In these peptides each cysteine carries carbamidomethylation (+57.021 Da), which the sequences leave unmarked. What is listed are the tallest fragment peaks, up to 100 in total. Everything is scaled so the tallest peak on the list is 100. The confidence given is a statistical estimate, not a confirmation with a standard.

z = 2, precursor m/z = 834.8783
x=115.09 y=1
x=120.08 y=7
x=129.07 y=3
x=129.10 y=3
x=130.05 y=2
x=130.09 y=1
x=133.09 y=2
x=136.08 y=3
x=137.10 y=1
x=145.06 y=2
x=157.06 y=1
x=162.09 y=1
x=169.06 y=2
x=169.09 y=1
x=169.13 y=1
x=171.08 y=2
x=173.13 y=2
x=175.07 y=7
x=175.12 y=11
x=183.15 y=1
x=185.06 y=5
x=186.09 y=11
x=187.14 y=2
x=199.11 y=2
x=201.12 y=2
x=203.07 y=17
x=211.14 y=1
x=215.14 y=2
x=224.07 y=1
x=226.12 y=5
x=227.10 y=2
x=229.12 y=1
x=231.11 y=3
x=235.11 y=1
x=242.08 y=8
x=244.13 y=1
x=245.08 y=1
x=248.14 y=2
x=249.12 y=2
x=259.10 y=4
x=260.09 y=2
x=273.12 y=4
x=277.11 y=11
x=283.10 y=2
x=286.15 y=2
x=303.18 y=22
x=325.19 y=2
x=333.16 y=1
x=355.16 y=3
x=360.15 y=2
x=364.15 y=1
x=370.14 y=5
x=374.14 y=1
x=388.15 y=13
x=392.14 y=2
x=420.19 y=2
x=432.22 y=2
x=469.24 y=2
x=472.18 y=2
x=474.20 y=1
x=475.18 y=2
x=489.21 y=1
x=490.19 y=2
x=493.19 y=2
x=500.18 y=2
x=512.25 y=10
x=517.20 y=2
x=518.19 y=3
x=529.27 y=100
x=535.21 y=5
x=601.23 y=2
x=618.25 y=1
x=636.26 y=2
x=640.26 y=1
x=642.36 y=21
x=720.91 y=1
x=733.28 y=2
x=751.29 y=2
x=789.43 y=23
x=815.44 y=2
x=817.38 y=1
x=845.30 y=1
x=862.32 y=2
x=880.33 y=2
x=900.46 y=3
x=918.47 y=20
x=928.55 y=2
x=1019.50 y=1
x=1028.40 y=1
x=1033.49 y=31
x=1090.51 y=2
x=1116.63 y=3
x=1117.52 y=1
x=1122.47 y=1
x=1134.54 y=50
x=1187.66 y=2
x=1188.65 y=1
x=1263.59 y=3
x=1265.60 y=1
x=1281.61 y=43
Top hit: DSGQFTDEFLPEQR - near certain, 99%
Modifications: none; Calculated monoisotopic mass: 1667.7427 Da; Precursor mass error: -0.4 ppm; Explained intensity: 83%; Bond coverage: 12 of 13; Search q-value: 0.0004; Order taken from the database: D1-S2
What each peak is:
- Imm-F, 120.08
- int SG, 145.06
- a2, 175.07
- y1, 175.12
- int LP-CO, 183.15
- b2-H2O, 185.06
- int GQ, 186.09
- int PE-CO, 199.11
- b2, 203.07
- int LP, 211.14
- int PE, 227.10
- int FT-H2O, 231.11
- b3-H2O, 242.08
- int DE, 245.08
- int FT, 249.12
- b3, 260.09
- int SGQ, 273.12
- y2-NH3, 286.15
- y2, 303.18
- int GQF, 333.16
- int PEQ, 355.16
- a4, 360.15
- int FTD, 364.15
- b4-H2O, 370.14
- int DEF-H2O, 374.14
- b4, 388.15
- int DEF, 392.14
- int SGQF, 420.19
- y3, 432.22
- int FTDE, 493.19
- y4-NH3, 512.25
- b5-H2O, 517.20
- b5-NH3, 518.19
- y4, 529.27
- b5, 535.21
- b6-H2O, 618.25
- b6, 636.26
- y5, 642.36
- b7-H2O, 733.28
- b7, 751.29
- y6, 789.43
- b8-H2O, 862.32
- b8, 880.33
- y7-H2O, 900.46
- y7, 918.47
- y8, 1033.49
- y9-NH3, 1117.52
- b10-H2O, 1122.47
- y9, 1134.54
- y10-H2O, 1263.59
- y10, 1281.61

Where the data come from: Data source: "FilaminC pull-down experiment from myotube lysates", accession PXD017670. Species in the dataset: Homo sapiens and Mus musculus. Pull-down study testing whether FILIP1 and other myotube proteins bind differently to two filamin C (FLNc) fragments. His-tagged FLNc domains 1-3 and domains 18-21 on Ni-NTA beads were used as bait in lysates of differentiated mouse C2 myotubes, with empty beads as control; one gel band per lane was analysed. The digesting enzyme was trypsin. MS used: Q Exactive. Fragment m/z values are singly charged equivalents where a charge could be assigned, and as recorded otherwise.